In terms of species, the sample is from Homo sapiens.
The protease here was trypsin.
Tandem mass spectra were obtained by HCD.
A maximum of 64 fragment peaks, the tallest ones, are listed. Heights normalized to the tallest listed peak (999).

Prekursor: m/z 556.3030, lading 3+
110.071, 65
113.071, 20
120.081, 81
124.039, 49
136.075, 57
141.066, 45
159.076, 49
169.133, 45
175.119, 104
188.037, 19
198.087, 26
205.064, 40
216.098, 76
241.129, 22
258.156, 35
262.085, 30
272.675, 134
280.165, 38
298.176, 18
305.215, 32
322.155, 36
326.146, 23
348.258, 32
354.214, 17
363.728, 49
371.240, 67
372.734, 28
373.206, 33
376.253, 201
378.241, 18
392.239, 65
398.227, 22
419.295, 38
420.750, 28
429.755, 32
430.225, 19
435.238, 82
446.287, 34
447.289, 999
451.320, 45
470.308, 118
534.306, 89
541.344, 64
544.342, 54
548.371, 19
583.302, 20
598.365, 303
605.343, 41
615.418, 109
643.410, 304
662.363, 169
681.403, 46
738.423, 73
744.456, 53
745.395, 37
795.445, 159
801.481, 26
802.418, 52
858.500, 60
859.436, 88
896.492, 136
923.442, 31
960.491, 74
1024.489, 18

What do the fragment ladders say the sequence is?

Precursor m/z = 556.3030, charge = 3+, neutral mass = 1665.887 Da.

Start at 19.018 (water plus a proton) and follow the y series from the C-terminus:
y1 175.119: +156.101 = R
y2 322.155: +147.036 = M(+15.99)
y3 435.238: +113.083 = L/I
y4 534.306: +99.068 = V
y5 605.343: +71.037 = A
y6 662.363: +57.020 = G
y 923.442: +261.079 = tentatively C(+57.02) + T, or M(+15.99) + N, order unknown
y 1024.489: +101.047 = T
Last y ion to whole peptide (MH+): 642.41 = a gap of unknown composition

Stepping through the b ions from the N-terminus, beginning from a proton (1.007):
b1 376.253: +375.246 = A with the terminal +304.21
b2 447.289: +71.036 = A
b3 544.342: +97.053 = P
b4 643.410: +99.068 = V
b5 744.456: +101.046 = T
b6 801.481: +57.025 = G
b7 858.500: +57.019 = G

The complement of y 662.363 lies 147.04 from b 858.500: M(+15.99)

With a calculated mass of 1665.887 Da, [TMTpro]-AAPVTGGM[Oxidation]GAVLM[Oxidation]R is the matched peptide. Telling L from I takes more than these masses.

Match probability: 99%
Fragment ions: internal TG-18 (141.066) | internal TG (159.076) | y1 (175.119) | internal TGG-18 (198.087) | internal GM[Oxidation] (205.064) | internal TGG (216.098) | y2-64 (258.156) | internal GGM[Oxidation] (262.085) | internal PVT-18 (280.165) | internal PVT (298.176) | whole tag (305.215) | y2 (322.155) | a1 (348.258) | y3-64 (371.240) | b1 (376.253) | a2 (419.295) | y3 (435.238) | b2 (447.289) | y4-64 (470.308) | y4 (534.306) | y5-64 (541.344) | b3 (544.342) | y6-64 (598.365) | y5 (605.343) | a4 (615.418) | b4 (643.410) | y6 (662.363) | b5 (744.456) | b6 (801.481) | y8-64 (802.418) | b7 (858.500) | y9 (923.442) | y10-64 (960.491) | y10 (1024.489)